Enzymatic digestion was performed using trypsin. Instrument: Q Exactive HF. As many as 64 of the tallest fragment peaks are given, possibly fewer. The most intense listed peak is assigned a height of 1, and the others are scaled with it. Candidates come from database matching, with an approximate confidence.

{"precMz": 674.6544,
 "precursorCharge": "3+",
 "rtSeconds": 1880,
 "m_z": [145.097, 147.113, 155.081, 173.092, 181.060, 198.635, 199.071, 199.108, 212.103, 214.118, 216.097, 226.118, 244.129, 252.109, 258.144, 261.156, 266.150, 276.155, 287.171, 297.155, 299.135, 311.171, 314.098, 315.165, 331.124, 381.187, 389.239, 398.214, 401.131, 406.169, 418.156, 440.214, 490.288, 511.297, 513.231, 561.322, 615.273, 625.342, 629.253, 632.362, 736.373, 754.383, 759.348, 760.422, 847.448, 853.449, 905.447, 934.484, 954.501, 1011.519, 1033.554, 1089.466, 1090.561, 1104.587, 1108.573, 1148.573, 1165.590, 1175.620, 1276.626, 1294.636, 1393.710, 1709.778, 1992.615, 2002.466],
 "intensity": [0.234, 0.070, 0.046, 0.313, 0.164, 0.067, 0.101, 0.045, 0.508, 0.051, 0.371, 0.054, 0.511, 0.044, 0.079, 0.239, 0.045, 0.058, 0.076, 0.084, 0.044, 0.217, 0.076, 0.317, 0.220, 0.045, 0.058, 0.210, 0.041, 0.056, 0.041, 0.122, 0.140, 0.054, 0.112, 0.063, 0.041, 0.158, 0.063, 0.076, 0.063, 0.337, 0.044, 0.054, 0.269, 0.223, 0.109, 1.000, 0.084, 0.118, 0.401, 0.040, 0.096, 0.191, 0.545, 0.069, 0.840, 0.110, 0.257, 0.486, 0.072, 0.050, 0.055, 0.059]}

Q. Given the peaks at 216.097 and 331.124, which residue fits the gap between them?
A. gap=115.027; residue=aspartate (D); residue mass=115.027

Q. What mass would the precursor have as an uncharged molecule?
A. First m/z − 1.00728, then × 3: 2020.941 Da.

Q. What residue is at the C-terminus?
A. It is lysine (K).

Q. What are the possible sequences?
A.
#1 SQDSPNVEGPGTVENIHNK, probability 99%

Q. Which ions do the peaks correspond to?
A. y1 at 147.113, internal-GP at 155.081, b2-17 at 199.071, internal-PN at 212.103, internal-NV at 214.118, b2 at 216.097, y2-17 at 244.129, internal-HN at 252.109, internal-GTV at 258.144, y2 at 261.156, internal-SPN at 299.135, internal-PNV at 311.171, b3-17 at 314.098, b3 at 331.124, y3-17 at 381.187, y3 at 398.214, b4-17 at 401.131, b4 at 418.156, internal-PNVE at 440.214, y4 at 511.297, y5 at 625.342, b6 at 629.253, y6-18 at 736.373, y6 at 754.383, y7 at 853.449, y8 at 954.501, y9 at 1011.519, y10-18 at 1090.561, y10 at 1108.573, y11-17 at 1148.573, y11 at 1165.590, y12-18 at 1276.626, y12 at 1294.636, y13 at 1393.710
Probable second peptide in the scan: TAAAVSSQAATLEK [z=2] - b2 at 173.092, y2 at 276.155, b4 at 315.165, y3 at 389.239, y4 at 490.288, y5 at 561.322, y6 at 632.362, y7 at 760.422, y8 at 847.448, y9 at 934.484, y10 at 1033.554, y11 at 1104.587, y12 at 1175.620